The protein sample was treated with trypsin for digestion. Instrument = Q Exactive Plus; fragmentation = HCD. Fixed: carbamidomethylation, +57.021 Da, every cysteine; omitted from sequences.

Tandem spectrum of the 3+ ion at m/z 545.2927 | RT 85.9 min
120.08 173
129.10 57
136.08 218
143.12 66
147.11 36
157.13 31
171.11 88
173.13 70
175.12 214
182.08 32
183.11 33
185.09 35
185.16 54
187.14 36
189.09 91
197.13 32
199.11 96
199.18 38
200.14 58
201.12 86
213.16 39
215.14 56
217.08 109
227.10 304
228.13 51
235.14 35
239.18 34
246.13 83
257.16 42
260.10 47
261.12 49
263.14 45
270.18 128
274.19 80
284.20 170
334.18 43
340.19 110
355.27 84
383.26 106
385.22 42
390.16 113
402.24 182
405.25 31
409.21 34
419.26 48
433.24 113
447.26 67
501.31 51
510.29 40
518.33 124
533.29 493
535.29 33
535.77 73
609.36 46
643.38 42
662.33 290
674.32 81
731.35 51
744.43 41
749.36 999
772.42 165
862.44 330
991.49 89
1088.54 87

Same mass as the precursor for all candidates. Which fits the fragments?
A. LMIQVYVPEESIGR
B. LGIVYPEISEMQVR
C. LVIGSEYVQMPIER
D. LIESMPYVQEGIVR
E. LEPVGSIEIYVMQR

Final answer: B, LGIVYPEISEMQVR. Matched b and y ions per candidate: 1 for A, 14 for B, 3 for C, 2 for D and 3 for E.

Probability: 99%
Explained peaks:
- 175.12: y1
- 274.19: y2
- 402.24: y3
- 533.29: y4
- 662.33: y5
- 749.36: y6
- 862.44: y7
- 991.49: y8
- 1088.54: y9
- 171.11: b2
- 284.20: b3
- 383.26: b4
- 643.38: b6
- 772.42: b7
- 257.16: y2-NH3
- 385.22: y3-NH3
- 731.35: y6-H2O
- 535.77: y9-H2O^2+
- 143.12: a2
- 355.27: a4
- 744.43: a7
- 173.13: internal-IS-CO
- 183.11: internal-IS-H2O
- 185.16: internal-IV-CO
- 189.09: internal-SE-CO
- 199.11: internal-PE-CO
- 200.14: internal-QV-CO
- 201.12: internal-IS
- 213.16: internal-IV
- 217.08: internal-SE
- 227.10: internal-PE
- 228.13: internal-QV
- 235.14: internal-VY-CO
- 260.10: internal-MQ
- 261.12: internal-YP
- 263.14: internal-VY
- 270.18: internal-GIV
- 340.19: internal-PEI
- 390.16: internal-YPE
- 433.24: internal-GIVY
- 136.08: immonium Y